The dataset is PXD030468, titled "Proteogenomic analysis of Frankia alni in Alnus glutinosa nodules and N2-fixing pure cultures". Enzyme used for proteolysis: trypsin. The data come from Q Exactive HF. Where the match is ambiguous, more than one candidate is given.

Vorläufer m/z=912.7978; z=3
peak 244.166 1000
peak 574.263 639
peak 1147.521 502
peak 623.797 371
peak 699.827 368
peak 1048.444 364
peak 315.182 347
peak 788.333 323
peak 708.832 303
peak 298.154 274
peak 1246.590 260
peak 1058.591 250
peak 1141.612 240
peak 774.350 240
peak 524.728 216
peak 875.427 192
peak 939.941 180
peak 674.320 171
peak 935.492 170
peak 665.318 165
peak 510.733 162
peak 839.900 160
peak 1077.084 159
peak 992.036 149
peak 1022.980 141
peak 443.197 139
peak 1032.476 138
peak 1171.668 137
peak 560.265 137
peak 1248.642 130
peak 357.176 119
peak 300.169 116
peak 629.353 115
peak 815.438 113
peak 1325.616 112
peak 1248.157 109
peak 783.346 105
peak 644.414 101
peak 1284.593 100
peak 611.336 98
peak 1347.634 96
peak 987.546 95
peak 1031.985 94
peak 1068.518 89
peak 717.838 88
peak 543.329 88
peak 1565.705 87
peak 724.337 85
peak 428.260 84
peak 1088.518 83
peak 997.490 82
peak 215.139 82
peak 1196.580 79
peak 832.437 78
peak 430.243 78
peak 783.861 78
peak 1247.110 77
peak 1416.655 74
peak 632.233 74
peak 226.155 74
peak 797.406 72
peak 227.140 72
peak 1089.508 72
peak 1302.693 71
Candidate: RPASNM(ox)DPYVVTSMIAETTIIWKP [50%]; RPASNM(ox)DPYVVTSMIAETTILWKP [50%]
Precursor neutral mass: 2735.372 Da
Fragment matches, taking the likeliest candidate:
  215.139 TI internal
  226.155 y2-H2O
  227.140 y2-NH3
  244.166 y2
  300.169 IW internal
  315.182 WK internal
  430.243 y3
  443.197 b8²⁺
  524.728 b9²⁺
  543.329 y4
  574.263 b10²⁺
  623.797 b11²⁺
  632.233 PASNM(ox)D internal
  665.318 b12-H2O²⁺
  674.320 b12²⁺
  708.832 b13-H2O²⁺
  717.838 b13²⁺
  724.337 b7-CH4SO
  774.350 b14-H2O²⁺
  788.333 b7
  839.900 b15²⁺
  875.427 b16²⁺
  939.941 b17²⁺
  987.546 y8
  1031.985 b19-H2O²⁺
  1032.476 b19-NH3²⁺
  1048.444 b9
  1058.591 y9
  1088.518 b20-H2O²⁺
  1147.521 b10
  1171.668 y10
  1246.590 b11
  1247.110 b22²⁺
  1347.634 b12
  1416.655 b13-H2O
  1565.705 b14